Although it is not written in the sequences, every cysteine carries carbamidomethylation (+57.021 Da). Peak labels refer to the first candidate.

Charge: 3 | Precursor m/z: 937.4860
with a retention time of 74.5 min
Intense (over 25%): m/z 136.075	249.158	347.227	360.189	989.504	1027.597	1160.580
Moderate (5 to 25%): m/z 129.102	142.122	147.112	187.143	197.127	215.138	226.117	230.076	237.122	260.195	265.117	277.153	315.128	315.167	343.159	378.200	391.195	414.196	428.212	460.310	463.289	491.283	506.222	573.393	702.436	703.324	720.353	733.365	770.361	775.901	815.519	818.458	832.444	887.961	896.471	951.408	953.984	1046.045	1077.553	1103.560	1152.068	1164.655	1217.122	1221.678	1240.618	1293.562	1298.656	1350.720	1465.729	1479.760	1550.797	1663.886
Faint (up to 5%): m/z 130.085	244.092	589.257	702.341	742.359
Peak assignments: 129.10 [y1-H2O+]; 130.09 [y1-NH3+]; 136.08 [Y immonium]; 147.11 [y1+]; 187.14 [a2+]; 197.13 [b2-H2O+]; 215.14 [b2+]; 230.08 [int. ND]; 237.12 [int. TY-CO]; 244.09 [int. DQ]; 249.16 [int. YI-CO]; 260.20 [y2+]; 265.12 [int. TY]; 277.15 [int. YI]; 315.13 [int. ADQ]; 343.16 [int. IND]; 347.23 [y3+]; 360.19 [b3-H2O+]; 378.20 [b3+]; 391.20 [int. YIN]; 414.20 [int. NDLA]; 428.21 [int. LADQ]; 460.31 [y4+]; 463.29 [a4+]; 491.28 [b4+]; 506.22 [int. YIND]; 573.39 [y5+]; 702.34 [b6-H2O+]; 702.44 [y6+]; 703.32 [b6-NH3+]; 720.35 [b6+]; 775.90 [y14++]; 815.52 [y7+]; 832.44 [y15++]; 887.96 [y16-NH3++]; 896.47 [y16++]; 953.98 [y17++]; 989.50 [y18++]; 1027.60 [y9+]; 1046.05 [y19++]; 1103.56 [y20++]; 1152.07 [y21-NH3++]; 1160.58 [y21++]; 1164.66 [y10+]; 1217.12 [y22++]; 1221.68 [y11+]; 1298.66 [y23++]; 1350.72 [y12+]; 1479.76 [y13+]; 1550.80 [y14+]; 1663.89 [y15+]
Candidate: ITYINDLADQLAEEGHPDIELISLK
Assignment confidence: almost certain
Modifications: none | Theoretical neutral mass: 2809.4386 Da | Precursor error: -0.8 ppm | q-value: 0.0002 | Observed mass: 2809.436 Da

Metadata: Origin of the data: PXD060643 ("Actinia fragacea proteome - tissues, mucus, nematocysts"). Taxon: Actinia fragacea. Recorded for this sample: extract: SDT buffer protein extract, trypsin digest. enzyme=trypsin. The spectra were recorded on Q Exactive HF.